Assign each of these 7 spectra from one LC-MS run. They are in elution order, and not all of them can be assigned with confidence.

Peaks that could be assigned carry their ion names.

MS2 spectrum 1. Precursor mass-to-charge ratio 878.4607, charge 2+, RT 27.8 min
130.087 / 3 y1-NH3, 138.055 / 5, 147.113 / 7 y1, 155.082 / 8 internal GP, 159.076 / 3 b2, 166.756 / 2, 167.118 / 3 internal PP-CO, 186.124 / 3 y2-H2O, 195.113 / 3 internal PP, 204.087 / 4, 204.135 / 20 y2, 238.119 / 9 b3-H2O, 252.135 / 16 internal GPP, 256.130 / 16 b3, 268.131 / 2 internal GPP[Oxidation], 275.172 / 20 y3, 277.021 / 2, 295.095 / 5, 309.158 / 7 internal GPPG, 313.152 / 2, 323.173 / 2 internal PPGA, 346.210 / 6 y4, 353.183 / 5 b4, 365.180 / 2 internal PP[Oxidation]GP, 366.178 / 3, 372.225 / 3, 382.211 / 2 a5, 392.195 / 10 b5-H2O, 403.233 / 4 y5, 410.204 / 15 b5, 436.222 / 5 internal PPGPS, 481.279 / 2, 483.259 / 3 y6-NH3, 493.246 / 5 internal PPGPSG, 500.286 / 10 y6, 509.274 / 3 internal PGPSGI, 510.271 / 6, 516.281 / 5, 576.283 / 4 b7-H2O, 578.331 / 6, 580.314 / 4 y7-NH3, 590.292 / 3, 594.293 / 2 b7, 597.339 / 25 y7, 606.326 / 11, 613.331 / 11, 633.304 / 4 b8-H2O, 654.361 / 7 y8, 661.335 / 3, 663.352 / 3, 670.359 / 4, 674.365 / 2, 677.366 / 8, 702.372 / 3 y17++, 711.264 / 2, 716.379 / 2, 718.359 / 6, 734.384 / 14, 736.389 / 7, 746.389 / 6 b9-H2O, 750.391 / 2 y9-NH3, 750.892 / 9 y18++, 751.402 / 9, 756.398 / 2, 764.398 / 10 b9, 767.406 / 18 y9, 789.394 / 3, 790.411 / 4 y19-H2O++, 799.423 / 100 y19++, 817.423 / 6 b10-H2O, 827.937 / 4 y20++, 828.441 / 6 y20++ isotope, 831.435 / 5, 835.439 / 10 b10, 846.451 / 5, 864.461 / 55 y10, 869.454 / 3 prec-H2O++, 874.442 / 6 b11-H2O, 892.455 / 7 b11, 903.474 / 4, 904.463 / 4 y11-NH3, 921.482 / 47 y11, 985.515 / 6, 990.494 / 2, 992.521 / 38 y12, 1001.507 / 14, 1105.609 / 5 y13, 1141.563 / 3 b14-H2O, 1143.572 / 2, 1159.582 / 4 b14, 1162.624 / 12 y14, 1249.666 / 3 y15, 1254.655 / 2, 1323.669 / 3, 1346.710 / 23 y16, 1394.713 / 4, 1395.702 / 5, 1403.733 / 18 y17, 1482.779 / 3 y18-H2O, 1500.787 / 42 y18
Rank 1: TGPPGPSGIAGPP[Oxidation]GPPGAAGK (75%); else something else (25%)

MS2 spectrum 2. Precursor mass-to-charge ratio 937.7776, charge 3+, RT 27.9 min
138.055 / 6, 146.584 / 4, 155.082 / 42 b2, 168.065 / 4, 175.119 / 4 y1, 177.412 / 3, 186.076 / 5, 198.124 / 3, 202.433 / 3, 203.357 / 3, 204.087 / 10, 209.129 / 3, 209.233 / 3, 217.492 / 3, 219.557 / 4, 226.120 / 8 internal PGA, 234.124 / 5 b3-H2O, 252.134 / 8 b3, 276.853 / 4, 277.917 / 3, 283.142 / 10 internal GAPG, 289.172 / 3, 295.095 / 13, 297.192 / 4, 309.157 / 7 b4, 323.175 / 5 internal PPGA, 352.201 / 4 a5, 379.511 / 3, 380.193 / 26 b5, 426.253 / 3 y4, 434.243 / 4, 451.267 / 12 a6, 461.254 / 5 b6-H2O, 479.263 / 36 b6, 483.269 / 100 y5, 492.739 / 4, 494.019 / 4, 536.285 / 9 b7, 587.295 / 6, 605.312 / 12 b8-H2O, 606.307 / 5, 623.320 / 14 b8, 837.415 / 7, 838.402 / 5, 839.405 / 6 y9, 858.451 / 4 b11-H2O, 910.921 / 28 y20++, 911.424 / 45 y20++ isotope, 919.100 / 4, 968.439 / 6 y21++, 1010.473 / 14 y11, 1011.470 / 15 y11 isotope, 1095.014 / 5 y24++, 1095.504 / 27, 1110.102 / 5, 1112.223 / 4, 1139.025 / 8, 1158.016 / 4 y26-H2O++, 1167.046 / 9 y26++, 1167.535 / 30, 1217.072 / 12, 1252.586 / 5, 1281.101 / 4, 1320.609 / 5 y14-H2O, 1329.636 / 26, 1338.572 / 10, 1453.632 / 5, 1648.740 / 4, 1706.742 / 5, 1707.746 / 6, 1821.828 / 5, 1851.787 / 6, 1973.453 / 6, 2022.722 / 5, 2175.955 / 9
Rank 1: GPPGAVGSPGVN[Deamidated]GAPGEAGRDGNPGSDGPPGR (40%); else something else (60%)

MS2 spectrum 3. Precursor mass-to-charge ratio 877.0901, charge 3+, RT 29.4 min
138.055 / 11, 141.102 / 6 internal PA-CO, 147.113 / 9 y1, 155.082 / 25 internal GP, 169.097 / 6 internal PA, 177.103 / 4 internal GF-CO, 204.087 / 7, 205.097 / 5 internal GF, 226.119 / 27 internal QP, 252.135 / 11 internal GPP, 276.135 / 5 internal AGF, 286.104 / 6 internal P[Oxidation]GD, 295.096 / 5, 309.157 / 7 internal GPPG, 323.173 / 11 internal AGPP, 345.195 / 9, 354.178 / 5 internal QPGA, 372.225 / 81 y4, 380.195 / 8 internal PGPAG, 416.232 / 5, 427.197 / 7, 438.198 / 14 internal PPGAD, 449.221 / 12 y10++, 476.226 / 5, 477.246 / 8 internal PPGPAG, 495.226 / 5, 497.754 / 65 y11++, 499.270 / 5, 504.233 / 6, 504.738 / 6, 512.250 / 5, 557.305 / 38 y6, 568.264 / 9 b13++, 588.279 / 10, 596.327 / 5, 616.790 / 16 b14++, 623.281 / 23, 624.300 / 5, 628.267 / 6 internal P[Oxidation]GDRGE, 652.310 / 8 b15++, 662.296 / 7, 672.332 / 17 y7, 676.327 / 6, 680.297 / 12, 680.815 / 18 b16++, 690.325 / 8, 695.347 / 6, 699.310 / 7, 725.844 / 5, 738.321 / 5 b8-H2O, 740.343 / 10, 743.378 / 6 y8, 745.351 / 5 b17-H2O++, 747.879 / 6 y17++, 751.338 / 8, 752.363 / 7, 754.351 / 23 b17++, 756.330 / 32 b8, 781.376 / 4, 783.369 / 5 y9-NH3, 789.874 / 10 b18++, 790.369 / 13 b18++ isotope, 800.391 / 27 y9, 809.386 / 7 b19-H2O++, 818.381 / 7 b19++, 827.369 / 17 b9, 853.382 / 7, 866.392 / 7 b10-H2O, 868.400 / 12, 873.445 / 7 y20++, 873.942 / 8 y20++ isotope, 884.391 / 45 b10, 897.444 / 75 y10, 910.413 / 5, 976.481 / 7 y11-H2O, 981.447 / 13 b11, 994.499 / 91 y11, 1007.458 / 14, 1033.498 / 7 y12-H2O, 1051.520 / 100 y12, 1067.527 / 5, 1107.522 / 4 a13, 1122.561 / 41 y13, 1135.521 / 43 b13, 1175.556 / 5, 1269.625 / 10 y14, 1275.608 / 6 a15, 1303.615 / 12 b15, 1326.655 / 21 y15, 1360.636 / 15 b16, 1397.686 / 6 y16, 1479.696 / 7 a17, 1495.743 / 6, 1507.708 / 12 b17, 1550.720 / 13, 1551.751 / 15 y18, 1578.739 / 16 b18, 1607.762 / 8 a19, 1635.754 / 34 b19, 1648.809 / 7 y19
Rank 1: GAP[Oxidation]GDRGEAGPPGPAGFAGPPGADGQPGAK (55%); else something else (45%)

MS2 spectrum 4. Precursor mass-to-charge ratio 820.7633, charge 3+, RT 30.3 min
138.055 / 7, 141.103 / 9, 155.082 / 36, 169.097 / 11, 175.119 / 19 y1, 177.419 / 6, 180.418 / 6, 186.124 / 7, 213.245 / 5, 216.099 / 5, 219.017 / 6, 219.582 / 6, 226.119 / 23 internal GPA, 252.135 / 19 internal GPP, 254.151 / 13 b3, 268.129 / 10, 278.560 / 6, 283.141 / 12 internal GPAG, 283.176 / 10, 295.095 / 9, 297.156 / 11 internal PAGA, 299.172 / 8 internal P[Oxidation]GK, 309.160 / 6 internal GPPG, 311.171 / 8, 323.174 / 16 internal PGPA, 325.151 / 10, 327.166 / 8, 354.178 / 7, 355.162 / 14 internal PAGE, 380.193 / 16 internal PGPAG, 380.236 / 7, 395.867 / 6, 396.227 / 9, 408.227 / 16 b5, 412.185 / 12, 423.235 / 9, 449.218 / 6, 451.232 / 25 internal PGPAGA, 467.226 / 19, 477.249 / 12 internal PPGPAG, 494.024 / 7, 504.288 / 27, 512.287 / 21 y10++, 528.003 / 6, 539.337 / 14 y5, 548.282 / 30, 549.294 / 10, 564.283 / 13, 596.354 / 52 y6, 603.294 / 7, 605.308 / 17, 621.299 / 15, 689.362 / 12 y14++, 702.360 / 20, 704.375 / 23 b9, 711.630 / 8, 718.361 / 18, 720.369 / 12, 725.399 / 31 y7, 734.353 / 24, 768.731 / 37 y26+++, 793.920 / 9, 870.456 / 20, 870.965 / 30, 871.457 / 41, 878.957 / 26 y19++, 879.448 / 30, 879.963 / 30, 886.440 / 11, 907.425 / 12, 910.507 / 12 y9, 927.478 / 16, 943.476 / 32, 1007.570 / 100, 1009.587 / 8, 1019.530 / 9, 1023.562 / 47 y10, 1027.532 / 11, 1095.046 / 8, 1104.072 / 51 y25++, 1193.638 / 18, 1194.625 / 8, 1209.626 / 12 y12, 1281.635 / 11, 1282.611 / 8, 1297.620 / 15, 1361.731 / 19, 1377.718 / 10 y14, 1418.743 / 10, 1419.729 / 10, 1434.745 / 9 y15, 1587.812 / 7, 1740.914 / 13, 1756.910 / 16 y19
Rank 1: VGPPGPAGAPGPAGPAGEP[Oxidation]GKEGPPGLR (25%); else VGPPGPAGAP[Oxidation]GPAGPAGEPGKEGPPGLR (5%); else something else (70%)
The doubt is over which residue is modified.

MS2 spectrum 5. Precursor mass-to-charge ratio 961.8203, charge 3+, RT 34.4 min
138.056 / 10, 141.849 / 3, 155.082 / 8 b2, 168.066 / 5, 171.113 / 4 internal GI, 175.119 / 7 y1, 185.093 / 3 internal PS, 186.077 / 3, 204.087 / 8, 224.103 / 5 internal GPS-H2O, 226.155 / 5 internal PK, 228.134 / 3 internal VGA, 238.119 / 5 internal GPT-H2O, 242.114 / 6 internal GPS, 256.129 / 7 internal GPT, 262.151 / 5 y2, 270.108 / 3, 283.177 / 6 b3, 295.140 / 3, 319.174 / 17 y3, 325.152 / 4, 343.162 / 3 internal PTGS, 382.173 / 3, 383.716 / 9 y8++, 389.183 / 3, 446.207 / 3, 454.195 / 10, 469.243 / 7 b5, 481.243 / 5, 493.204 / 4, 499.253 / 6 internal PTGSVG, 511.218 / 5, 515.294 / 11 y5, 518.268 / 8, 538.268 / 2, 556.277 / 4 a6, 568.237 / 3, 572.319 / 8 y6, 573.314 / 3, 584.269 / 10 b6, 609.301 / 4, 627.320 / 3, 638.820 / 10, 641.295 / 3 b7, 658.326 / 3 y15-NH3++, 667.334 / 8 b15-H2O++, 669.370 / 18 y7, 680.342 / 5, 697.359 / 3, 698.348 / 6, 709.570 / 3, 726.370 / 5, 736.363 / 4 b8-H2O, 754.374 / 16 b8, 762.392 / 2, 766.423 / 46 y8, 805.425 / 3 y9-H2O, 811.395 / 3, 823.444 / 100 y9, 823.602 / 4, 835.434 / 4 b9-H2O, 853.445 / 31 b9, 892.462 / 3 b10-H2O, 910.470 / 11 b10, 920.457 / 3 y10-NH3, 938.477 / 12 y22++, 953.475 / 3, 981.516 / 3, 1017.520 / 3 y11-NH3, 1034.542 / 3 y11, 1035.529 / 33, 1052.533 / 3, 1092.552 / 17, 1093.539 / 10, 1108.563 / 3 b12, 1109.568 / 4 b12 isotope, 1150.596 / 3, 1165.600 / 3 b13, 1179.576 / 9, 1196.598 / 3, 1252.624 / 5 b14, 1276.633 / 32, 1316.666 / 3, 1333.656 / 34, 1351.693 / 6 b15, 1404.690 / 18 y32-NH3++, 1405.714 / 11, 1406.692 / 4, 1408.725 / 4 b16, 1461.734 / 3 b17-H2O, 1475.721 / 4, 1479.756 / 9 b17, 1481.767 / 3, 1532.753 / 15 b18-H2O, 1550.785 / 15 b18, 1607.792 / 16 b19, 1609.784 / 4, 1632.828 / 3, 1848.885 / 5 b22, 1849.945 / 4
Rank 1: GPKGEN[Deamidated]GIVGPTGSVGAAGPSGPNGPPGPVGSR via the M+1 peak (90%)

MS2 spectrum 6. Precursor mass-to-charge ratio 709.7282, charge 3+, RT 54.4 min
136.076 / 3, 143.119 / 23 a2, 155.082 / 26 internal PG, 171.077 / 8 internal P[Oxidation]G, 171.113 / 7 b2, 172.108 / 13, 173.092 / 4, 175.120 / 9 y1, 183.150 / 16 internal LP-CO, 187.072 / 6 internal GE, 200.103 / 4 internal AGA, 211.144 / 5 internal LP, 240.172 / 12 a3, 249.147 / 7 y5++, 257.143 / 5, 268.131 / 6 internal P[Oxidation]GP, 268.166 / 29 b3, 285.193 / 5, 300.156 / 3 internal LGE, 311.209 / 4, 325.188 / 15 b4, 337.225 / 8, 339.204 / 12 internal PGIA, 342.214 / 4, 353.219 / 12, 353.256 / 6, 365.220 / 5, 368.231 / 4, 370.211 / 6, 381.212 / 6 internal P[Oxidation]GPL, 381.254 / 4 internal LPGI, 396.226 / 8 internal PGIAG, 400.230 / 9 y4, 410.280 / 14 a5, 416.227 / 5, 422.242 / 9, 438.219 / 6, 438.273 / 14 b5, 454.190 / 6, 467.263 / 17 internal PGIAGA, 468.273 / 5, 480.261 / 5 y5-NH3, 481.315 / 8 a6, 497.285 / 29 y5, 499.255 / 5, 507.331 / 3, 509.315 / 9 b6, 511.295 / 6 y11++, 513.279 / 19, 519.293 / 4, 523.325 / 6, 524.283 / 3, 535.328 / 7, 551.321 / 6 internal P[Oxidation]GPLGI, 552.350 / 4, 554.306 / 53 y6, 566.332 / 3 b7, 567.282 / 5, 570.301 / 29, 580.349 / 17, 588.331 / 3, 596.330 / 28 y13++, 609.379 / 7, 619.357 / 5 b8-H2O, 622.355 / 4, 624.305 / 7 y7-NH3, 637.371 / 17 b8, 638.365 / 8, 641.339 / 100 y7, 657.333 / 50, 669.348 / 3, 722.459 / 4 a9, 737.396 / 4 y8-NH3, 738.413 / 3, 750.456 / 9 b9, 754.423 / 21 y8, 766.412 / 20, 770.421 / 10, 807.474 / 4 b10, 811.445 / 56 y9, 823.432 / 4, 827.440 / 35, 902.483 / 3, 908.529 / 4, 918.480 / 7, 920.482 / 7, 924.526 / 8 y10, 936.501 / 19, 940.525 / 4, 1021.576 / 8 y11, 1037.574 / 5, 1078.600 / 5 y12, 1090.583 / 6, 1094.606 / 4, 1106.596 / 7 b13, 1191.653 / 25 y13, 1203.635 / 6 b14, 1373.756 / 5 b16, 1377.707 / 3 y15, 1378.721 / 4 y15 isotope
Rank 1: GLPGIAGALGEP[Oxidation]GPLGISGPPGAR (70%); else something else (30%)

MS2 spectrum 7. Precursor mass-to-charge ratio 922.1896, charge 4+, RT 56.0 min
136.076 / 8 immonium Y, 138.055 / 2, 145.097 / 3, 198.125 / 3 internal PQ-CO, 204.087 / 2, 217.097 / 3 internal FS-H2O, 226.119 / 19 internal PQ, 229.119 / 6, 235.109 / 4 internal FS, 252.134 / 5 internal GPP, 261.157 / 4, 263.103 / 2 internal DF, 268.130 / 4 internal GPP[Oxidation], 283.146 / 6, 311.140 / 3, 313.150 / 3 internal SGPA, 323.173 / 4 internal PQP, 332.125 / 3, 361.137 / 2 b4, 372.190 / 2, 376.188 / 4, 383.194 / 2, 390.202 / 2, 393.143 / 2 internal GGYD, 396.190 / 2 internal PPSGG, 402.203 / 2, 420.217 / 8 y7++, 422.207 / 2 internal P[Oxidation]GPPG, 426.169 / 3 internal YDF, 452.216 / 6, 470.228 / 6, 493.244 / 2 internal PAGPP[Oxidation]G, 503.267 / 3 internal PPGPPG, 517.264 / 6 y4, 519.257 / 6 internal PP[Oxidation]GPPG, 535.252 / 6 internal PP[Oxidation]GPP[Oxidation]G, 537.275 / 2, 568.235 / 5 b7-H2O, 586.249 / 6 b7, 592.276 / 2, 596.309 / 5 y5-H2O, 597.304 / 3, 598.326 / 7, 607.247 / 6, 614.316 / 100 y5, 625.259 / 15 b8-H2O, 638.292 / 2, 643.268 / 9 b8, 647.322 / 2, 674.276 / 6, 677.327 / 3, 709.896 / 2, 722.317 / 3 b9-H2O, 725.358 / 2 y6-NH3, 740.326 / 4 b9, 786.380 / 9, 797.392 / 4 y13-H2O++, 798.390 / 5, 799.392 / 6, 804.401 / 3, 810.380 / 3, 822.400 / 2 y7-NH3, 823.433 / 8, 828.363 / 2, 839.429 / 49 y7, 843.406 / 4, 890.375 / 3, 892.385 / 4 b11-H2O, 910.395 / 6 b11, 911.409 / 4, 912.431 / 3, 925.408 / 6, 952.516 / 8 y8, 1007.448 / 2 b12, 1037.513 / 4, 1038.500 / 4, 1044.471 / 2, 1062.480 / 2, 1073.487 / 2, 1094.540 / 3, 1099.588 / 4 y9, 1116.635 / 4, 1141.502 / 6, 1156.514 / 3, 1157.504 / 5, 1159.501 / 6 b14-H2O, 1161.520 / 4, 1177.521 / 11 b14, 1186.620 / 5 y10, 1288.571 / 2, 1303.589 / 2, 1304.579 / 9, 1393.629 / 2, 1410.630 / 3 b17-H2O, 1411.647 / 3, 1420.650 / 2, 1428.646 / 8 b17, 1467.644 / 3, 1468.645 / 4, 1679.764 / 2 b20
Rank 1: TGDSGPAGPP[Oxidation]GPP[Oxidation]GPPGPPGPPSGGYDFSFLPQPP[Oxidation]QEK (30%); else TGDSGPAGPP[Oxidation]GPPGPP[Oxidation]GPPGPPSGGYDFSFLPQPP[Oxidation]QEK (5%); else something else (65%)
The doubt is over which residue is modified.

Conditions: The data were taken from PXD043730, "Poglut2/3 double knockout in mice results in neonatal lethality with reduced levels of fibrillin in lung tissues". Species of origin: Mus musculus. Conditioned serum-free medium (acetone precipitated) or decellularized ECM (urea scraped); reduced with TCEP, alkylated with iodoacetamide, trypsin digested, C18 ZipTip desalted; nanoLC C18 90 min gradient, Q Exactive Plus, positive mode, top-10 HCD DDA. Digested with trypsin. Spectra were acquired by HCD fragmentation.